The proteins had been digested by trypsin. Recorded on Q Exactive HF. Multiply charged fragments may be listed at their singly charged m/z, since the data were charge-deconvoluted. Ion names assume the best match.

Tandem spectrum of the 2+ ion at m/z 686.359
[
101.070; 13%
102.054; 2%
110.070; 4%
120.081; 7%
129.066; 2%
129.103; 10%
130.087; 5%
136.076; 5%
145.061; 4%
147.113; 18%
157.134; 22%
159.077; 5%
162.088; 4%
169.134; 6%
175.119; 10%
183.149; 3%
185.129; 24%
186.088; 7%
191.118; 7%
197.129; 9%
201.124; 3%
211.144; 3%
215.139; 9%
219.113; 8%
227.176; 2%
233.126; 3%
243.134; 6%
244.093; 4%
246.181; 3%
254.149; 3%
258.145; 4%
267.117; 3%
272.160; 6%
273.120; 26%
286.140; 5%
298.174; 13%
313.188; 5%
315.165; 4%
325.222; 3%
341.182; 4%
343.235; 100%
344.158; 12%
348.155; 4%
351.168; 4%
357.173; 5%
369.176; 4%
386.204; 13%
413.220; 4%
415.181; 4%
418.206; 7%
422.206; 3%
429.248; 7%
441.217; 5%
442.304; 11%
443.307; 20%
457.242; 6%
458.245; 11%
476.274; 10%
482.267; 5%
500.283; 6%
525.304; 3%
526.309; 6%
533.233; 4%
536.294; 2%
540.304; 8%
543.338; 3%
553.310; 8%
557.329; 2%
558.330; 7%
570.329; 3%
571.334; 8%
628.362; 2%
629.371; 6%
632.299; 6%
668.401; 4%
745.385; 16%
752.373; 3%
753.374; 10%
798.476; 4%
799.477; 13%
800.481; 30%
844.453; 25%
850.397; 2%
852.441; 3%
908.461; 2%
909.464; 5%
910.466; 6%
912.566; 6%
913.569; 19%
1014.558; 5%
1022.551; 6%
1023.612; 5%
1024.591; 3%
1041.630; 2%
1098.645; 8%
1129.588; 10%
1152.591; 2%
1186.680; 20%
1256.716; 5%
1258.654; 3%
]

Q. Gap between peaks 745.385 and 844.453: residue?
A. A difference of 99.068 is observed; it matches valine (V), residue mass 99.068.

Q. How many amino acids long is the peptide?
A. It has 12 residues.

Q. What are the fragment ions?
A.
y1 +R: 175.12
y3 +QD: 418.21
y4 +D: 533.23
y5 +V: 632.30
y6 +L: 745.39
y7 +V: 844.45
y9 +GI: 1014.56
y10 +D: 1129.59
b2 +IE: 243.13
b4 +DG: 415.18
y2-NH3: 273.12
a2: 215.14
Imm-Q: 101.07
Imm-E: 102.05

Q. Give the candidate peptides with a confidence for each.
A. IEDGIVLVDQDR [99%]

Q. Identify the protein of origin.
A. Respiratory nitrate reductase 2 beta chain (narY1, A0ABY3YT64), residues 210 to 221 (other genes whose proteins hold it: 1).